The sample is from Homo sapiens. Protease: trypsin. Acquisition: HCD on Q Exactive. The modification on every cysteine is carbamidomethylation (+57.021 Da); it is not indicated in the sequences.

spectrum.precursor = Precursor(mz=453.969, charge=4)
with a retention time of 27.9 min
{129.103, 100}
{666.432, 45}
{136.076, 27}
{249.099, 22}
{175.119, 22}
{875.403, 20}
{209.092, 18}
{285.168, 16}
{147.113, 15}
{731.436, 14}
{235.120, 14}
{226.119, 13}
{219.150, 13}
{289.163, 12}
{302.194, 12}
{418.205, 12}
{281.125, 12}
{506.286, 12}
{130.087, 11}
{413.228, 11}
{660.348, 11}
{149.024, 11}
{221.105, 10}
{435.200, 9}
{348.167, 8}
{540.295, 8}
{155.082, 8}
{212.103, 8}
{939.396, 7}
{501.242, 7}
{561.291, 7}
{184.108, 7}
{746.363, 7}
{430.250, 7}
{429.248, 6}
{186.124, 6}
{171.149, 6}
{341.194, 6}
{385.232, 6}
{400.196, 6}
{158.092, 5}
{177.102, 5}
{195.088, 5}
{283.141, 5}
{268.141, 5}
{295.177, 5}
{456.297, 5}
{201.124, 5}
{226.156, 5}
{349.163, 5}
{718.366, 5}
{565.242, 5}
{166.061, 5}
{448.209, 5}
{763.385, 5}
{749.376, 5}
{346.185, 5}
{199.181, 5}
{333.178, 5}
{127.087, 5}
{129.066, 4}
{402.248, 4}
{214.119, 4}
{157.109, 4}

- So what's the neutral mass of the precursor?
  The calculation (m/z − 1.00728) × 4 returns 1811.847 Da.

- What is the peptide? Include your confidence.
  RQQEGFKPNYM(ox)ENR [99%]

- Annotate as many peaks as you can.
  136.076 = imm. Y, 157.109 = y1-H2O, 158.092 = y1-NH3, 175.119 = y1, 268.141 = b2-NH3, 285.168 = b2, 289.163 = y2, 385.232 = a3, 400.196 = y3-H2O, 413.228 = b3, 418.205 = y3, 501.242 = y4-CH4SO, 565.242 = y4, 718.366 = a6, 746.363 = b6, 875.403 = y7-CH4SO, 939.396 = y7

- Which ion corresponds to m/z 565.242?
  At m/z 565.242: y4, corresponding to the last 4 residues (MENR), charge 1+.